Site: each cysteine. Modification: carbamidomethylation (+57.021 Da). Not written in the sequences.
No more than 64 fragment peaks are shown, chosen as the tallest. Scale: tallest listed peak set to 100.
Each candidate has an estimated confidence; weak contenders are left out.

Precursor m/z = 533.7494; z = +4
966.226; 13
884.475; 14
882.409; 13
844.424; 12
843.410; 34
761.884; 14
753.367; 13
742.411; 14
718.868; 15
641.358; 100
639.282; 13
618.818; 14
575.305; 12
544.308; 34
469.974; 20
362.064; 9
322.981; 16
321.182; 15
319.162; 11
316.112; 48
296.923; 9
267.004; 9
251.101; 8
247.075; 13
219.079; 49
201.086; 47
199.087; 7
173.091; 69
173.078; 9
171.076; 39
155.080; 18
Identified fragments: [(319.162, "y3"), (544.308, "y5"), (641.358, "y6"), (321.182, "y6++"), (742.411, "y7"), (884.475, "y9"), (575.305, "y11++"), (618.818, "y12++"), (761.884, "y15++"), (843.410, "y16++"), (201.086, "b2"), (316.112, "b3"), (753.367, "y15-NH3++"), (173.091, "a2"), (219.079, "int DM-CO"), (247.075, "int DM"), (251.101, "int YS")]
Sequence: AEDMYSAQSHQAATPPKDGK
How sure: confident, 99%
Next best: nothing close
Mods: none
Molecular formula: C89H138N26O33S
Error: +2.1 ppm
Share of listed intensity explained: 72%
Backbone bonds with an ion: 11 of 19
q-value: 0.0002
Source protein: G-protein coupled receptor family C group 5 member C (GPRC5C, Q9NQ84)
Residues: 410-429
Precursor neutral mass: 2130.968 Da

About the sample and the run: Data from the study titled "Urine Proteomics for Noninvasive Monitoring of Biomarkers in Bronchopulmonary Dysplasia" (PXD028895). Sample organism: Homo sapiens. Conditions of this sample: material: urine; time: within 72 hours of birth; extract: MStern Blotting tryptic digest. The enzyme used for digestion was trypsin. Acquisition: HCD on Q Exactive.